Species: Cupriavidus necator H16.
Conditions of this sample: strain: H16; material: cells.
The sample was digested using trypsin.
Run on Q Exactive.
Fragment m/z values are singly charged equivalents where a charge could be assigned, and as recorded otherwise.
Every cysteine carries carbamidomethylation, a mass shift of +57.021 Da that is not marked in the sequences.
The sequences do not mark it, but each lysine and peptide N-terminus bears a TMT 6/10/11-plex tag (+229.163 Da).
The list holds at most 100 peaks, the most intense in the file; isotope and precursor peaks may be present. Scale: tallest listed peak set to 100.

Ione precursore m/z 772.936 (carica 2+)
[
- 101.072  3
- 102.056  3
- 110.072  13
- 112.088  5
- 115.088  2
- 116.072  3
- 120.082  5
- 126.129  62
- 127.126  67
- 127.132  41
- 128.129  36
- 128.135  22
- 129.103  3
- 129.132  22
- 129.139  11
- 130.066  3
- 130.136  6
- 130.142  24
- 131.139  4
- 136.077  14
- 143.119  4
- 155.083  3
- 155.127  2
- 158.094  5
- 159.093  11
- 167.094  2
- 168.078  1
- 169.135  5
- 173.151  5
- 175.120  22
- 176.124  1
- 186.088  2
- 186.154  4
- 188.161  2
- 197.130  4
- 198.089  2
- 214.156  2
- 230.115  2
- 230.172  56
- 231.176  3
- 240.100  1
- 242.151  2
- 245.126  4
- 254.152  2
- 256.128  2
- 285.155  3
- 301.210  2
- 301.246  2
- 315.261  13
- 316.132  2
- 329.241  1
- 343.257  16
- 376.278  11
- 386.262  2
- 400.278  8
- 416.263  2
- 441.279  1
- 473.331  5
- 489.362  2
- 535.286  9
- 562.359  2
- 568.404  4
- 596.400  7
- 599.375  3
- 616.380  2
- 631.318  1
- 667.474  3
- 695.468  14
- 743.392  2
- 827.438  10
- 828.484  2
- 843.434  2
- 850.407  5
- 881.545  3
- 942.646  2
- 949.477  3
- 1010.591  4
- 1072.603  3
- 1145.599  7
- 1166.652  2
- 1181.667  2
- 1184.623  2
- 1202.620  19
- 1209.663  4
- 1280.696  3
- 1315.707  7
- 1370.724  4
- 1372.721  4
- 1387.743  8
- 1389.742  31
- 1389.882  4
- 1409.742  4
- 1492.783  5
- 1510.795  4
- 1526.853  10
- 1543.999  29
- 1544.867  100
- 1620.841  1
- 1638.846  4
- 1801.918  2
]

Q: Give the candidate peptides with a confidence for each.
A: LGPVVWESSVSR (high, 99%)

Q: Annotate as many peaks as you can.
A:
imm E	102.056
imm R-NH3	112.088
reporter ion	126.129
reporter ion	127.126
reporter ion	127.132
reporter ion	128.129
reporter ion	128.135
reporter ion	129.132
reporter ion	129.139
reporter ion	130.136
reporter ion	130.142
reporter ion	131.139
y1-NH3+	158.094
imm W	159.093
y1+	175.120
y1+ M+1	176.124
whole tag	230.172
whole tag M+1	231.176
y2-NH3+	245.126
GPV internal	254.152
a1+	315.261
b1+	343.257
b2+	400.278
y5+	535.286
a4+	568.404
b4+	596.400
a5+	667.474
b5+	695.468
y7+	850.407
b6+	881.545
y8+	949.477
b7+	1010.591
y10+	1145.599
b9-H2O+	1166.652
y11+	1202.620
parent+	1544.867

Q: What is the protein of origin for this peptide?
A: 3-oxo-tetronate 4-phosphate decarboxylase (otnC, Q0KBC9), residues 160 to 171.

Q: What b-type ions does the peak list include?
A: b1, b2, b4, b5, b6 and b7.

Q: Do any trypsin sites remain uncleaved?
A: There are none.